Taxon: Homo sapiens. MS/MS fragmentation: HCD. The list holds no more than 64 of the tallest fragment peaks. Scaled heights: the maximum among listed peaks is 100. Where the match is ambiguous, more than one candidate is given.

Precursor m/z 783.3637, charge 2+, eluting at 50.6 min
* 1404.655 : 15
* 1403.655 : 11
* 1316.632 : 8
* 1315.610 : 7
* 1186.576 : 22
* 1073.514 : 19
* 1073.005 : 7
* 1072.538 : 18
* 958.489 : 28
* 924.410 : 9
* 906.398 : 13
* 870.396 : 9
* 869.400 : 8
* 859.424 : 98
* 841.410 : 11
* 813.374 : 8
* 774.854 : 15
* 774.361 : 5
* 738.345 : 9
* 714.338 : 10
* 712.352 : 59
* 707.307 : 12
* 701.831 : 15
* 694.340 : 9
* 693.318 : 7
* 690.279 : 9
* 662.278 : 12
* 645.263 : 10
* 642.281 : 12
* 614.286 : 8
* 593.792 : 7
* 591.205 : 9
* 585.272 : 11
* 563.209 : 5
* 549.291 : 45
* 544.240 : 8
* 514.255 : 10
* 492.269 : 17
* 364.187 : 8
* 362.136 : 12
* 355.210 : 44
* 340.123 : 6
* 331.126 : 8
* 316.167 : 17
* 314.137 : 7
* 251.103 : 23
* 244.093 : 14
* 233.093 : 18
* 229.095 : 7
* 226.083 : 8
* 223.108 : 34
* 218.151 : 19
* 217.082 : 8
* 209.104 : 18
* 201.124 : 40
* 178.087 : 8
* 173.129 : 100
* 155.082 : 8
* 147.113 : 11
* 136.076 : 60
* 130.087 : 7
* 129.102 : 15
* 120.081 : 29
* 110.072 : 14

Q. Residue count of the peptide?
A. Length: 13 residues.

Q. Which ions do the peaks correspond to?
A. y1 +K (147.113), y2 +A (218.151), y3 +H (355.210), y4 +H (492.269), y5 +G (549.291), y6 +Y (712.352), y7 +F (859.424), y8 +V (958.489), y9 +N (1072.538), y10 +N (1186.576), y10 2+ (593.792), y11 +E (1315.610), y12 2+ +S (701.831), b2 +YS (251.103), b6 (707.307), y1-H2O (129.102), y1-NH3 (130.087), y2-NH3 (201.124), y12-NH3 2+ (693.318), b2-H2O (233.093), b3-H2O (362.136), b5-NH3 (591.205), b6-NH3 (690.279), a2 (223.108), precursor-H2O 2+ (774.361), precursor-NH3 2+ (774.854), internal-HA (209.104), internal-SE (217.082), internal-EN-H2O (226.083), internal-NN (229.095), internal-EN (244.093), internal-SEN (331.126), immonium H (110.072), immonium F (120.081), immonium Y (136.076)

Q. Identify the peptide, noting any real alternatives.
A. YSENNVFYGHHAK
Estimated confidence: 0.99
Alternative assignments: nothing close

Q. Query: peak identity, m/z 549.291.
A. m/z 549.291 is assigned as y5, that is, the last 5 residues (GHHAK), charge 1+.

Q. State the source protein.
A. WD repeat-containing protein 1 (WDR1, O75083), residues 522 to 534.

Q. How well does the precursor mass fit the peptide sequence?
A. theoretical_mz=783.3602; error=+4.4 ppm.

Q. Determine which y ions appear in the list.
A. y1, y2, y3, y4, y5, y6, y7, y8, y9, y10, y11 and y12.